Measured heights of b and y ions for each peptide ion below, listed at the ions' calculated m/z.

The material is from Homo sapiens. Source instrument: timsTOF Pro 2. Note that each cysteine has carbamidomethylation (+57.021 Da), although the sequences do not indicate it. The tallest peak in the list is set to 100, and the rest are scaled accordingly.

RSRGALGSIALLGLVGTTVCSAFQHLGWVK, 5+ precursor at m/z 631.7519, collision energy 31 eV
- 393.222 ... 48 [b8^2]
- 485.283 ... 70 [b10^2]
- 489.282 ... 37 [y4]
- 541.825 ... 42 [b11^2]
- 598.367 ... 100 [b12^2]
- 602.366 ... 50 [y5]
- 626.878 ... 58 [b13^2]
- 666.830 ... 44 [y11^2]
- 683.420 ... 61 [b14^2]
- 716.364 ... 38 [y12^2]
- 739.425 ... 16 [y6]
- 817.411 ... 26 [y14^2]
- 845.922 ... 37 [y15^2]
- 895.456 ... 36 [y16^2]
- 1014.552 ... 20 [y8]
- 1085.589 ... 19 [y9]
- 1144.631 ... 10 [b23^2]
- 1172.621 ... 20 [y10]
- 1332.652 ... 38 [y11]

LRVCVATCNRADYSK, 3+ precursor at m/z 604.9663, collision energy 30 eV
- 397.208 ... 73 [y3]
- 507.227 ... 76 [y8^2]
- 512.235 ... 65 [y4]
- 615.813 ... 70 [b10^2]
- 628.360 ... 54 [b5]
- 699.397 ... 48 [b6]
- 708.845 ... 43 [b12^2]
- 739.373 ... 35 [y6]
- 790.377 ... 69 [b13^2]
- 800.445 ... 41 [b7]
- 833.893 ... 66 [b14^2]
- 853.416 ... 19 [y7]
- 1013.447 ... 100 [y8]

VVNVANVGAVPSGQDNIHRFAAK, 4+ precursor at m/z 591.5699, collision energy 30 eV
- 313.187 ... 13 [b3]
- 412.255 ... 18 [b4]
- 436.255 ... 9 [y4]
- 478.775 ... 13 [y8^2]
- 483.293 ... 22 [b5]
- 536.288 ... 6 [y9^2]
- 592.357 ... 11 [y5]
- 597.336 ... 8 [b6]
- 600.318 ... 10 [y10^2]
- 628.828 ... 16 [y11^2]
- 672.344 ... 14 [y12^2]
- 696.404 ... 14 [b7]
- 720.871 ... 100 [y13^2]
- 729.415 ... 14 [y6]
- 753.425 ... 30 [b8]
- 770.405 ... 14 [y14^2]
- 805.924 ... 13 [y15^2]
- 824.462 ... 8 [b9]
- 834.434 ... 9 [y16^2]
- 842.500 ... 12 [y7]
- 883.968 ... 18 [y17^2]
- 940.990 ... 12 [y18^2]
- 956.542 ... 11 [y8]
- 976.508 ... 9 [y19^2]
- 1071.569 ... 11 [y9]
- 1083.064 ... 4 [y21^2]
- 1256.649 ... 8 [y11]
- 1343.682 ... 8 [y12]

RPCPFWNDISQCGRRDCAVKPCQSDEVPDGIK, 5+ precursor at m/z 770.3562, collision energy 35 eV
- 317.218 ... 100 [y3]
- 529.298 ... 66 [y5]
- 628.366 ... 91 [y6]
- 658.313 ... 56 [b5]
- 757.409 ... 34 [y7]
- 872.436 ... 83 [y8]
- 959.468 ... 63 [y9]
- 1073.462 ... 16 [b8]

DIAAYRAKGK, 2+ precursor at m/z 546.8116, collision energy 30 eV
- 229.118 ... 75 [b2]
- 300.155 ... 76 [b3]
- 332.229 ... 75 [y3]
- 403.266 ... 72 [y4]
- 559.367 ... 61 [y5]
- 722.431 ... 92 [y6]
- 761.394 ... 73 [b7]
- 793.468 ... 65 [y7]
- 864.505 ... 100 [y8]
- 889.489 ... 65 [b8]
- 946.510 ... 39 [b9]

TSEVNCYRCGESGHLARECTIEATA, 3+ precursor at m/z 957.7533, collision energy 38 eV
- 391.182 ... 47 [y4]
- 505.722 ... 100 [b8^2]
- 875.867 ... 42 [b15^2]
- 894.387 ... 60 [y8]
- 931.412 ... 81 [y17^2]
- 1050.488 ... 30 [y9]
- 1121.526 ... 25 [y10]
- 1184.497 ... 79 [b20^2]
- 1277.565 ... 40 [y22^2]
- 1341.079 ... 54 [b23^2]
- 1342.087 ... 47 [y23^2]

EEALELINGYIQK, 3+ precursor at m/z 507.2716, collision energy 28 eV
- 275.171 ... 26 [y2]
- 304.674 ... 61 [y5^2]
- 330.130 ... 44 [b3]
- 361.695 ... 55 [y6^2]
- 388.255 ... 36 [y3]
- 443.214 ... 30 [b4]
- 551.319 ... 20 [y4]
- 572.256 ... 66 [b5]
- 608.340 ... 71 [y5]
- 685.340 ... 25 [b6]
- 722.383 ... 100 [y6]
- 798.424 ... 39 [b7]
- 835.467 ... 23 [y7]
- 1190.678 ... 25 [y10]

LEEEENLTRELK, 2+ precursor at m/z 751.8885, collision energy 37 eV
- 260.197 ... 75 [y2]
- 372.177 ... 100 [b3]
- 545.341 ... 66 [y4]
- 630.262 ... 63 [b5]
- 646.388 ... 32 [y5]
- 759.472 ... 69 [y6]
- 857.389 ... 50 [b7]
- 873.515 ... 36 [y7]
- 1002.558 ... 47 [y8]
- 1114.537 ... 31 [b9]
- 1131.600 ... 34 [y9]
- 1243.580 ... 32 [b10]
- 1260.643 ... 20 [y10]
- 1356.664 ... 18 [b11]
- 1389.686 ... 28 [y11]